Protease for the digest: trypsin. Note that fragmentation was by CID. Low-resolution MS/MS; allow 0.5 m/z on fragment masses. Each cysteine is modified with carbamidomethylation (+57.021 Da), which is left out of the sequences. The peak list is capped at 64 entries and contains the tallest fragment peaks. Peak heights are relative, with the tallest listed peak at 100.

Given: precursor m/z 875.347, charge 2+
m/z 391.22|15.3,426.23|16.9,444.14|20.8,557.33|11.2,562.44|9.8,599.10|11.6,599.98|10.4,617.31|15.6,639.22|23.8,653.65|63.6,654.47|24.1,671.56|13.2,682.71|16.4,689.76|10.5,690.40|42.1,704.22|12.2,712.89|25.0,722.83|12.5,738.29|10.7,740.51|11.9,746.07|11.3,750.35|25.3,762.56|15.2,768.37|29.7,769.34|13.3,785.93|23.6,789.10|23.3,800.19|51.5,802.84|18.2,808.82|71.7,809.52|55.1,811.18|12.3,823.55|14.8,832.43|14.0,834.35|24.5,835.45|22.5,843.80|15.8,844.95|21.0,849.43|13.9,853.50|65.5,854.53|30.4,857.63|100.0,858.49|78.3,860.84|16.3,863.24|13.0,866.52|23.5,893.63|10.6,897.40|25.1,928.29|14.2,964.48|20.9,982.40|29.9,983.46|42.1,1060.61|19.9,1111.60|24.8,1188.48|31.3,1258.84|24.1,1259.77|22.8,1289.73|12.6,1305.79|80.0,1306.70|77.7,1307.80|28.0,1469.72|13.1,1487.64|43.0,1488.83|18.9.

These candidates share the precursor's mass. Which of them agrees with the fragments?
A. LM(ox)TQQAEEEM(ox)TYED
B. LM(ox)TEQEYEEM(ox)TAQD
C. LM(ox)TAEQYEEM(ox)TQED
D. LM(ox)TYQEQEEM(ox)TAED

Answer: C, LM(ox)TAEQYEEM(ox)TQED.

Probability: 0.99
Explained peaks:
- 853.50: b7
- 1487.64: b12
- 690.40: b6
- 1188.48: y9
- 854.53: b7 M+1
- 982.40: b8
- 768.37: y6
- 750.35: y6-H2O
- 897.40: y7
- 1111.60: b9
- 639.22: y5
- 866.52: prec-H2O^2
- 964.48: b8-H2O
- 1488.83: b12 M+1
- 391.22: y3
- 769.34: y6 M+1
- 1469.72: b12-H2O
- 562.44: b5